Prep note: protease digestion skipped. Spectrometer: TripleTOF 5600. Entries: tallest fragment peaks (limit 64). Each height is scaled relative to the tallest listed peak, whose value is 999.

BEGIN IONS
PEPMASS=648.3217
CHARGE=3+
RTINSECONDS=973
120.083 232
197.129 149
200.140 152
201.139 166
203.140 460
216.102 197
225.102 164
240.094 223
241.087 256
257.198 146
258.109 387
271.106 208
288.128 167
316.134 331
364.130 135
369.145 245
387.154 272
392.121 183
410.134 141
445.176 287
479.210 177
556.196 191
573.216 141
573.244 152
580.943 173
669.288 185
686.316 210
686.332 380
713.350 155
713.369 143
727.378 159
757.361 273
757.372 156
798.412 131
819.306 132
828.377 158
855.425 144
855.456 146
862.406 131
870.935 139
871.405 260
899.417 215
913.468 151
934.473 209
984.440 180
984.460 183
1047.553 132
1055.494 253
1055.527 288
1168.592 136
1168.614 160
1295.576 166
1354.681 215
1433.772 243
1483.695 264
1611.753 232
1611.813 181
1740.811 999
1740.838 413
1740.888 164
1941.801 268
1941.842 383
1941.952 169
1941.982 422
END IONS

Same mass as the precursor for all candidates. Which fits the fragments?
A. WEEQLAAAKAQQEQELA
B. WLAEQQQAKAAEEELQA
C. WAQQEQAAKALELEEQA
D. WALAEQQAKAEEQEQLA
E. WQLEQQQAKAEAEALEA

Option A. How many b and y ions match? 11 for A, 2 for B, 1 for C, 3 for D and 1 for E.

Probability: 99%
Assigned peaks:
203.140  y(2)
316.134  b(2)
445.176  b(3)
686.316  b(5)
757.361  b(6)
828.377  b(7)
899.417  b(8)
1354.681  b(12)
1483.695  b(13)
1611.753  b(14)
1740.811  b(15)
1168.592  y(11)-18
556.196  b(4)-17
669.288  b(5)-17
862.406  b(15)-17(2+)
387.154  EEQ internal